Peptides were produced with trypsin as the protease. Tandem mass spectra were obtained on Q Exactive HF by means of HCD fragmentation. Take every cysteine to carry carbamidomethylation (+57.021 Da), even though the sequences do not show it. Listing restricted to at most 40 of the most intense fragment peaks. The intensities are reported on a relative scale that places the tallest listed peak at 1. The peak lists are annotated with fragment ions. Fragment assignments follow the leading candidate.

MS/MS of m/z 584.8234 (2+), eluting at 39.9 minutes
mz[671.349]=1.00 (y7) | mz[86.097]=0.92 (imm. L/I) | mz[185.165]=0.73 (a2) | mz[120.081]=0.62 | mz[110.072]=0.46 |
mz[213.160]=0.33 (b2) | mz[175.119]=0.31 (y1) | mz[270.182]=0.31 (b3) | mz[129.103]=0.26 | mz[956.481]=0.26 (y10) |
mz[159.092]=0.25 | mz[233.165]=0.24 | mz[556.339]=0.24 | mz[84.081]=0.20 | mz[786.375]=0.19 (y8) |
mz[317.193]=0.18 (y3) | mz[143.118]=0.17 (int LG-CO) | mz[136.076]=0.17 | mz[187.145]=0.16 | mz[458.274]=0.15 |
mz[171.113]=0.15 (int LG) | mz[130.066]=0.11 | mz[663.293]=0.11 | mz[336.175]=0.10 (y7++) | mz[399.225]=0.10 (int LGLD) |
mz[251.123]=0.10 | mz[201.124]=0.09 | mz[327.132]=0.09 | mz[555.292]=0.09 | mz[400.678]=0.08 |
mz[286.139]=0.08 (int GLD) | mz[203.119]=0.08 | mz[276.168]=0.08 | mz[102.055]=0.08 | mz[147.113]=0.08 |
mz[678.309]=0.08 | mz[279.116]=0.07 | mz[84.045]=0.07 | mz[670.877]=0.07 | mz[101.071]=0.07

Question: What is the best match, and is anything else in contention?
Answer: {"VLGLDPAADAAR": 0.99}

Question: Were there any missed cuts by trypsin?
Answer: No.